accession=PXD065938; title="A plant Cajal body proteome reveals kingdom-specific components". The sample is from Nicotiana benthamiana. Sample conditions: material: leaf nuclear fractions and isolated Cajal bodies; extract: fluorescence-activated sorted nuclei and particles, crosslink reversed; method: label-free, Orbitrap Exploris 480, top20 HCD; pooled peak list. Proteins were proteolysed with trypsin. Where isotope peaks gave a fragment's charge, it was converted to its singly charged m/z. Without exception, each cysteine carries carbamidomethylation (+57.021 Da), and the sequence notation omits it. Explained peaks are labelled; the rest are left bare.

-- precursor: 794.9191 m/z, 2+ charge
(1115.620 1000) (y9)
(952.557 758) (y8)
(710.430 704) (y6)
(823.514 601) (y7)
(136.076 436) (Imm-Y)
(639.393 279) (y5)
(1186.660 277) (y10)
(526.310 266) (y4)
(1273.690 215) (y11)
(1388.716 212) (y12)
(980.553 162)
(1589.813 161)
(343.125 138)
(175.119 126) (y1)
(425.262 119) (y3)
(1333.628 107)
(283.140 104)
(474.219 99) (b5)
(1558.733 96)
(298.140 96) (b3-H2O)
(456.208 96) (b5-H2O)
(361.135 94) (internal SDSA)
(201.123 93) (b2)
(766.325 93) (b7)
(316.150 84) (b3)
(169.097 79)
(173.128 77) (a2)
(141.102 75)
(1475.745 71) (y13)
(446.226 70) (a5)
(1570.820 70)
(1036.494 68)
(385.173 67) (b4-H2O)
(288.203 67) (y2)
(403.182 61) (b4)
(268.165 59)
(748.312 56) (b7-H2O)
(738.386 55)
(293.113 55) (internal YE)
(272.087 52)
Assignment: LSDSAYEIALTHIR, 99%
Modified residues: none
Formula: C70H113N19O23
Monoisotopic mass: 1587.8257 Da
Error: -1.3 ppm
Bond coverage: 13 of 13
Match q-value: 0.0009
Precursor neutral mass: 1587.824 Da
Order not fixed by the main ion series: none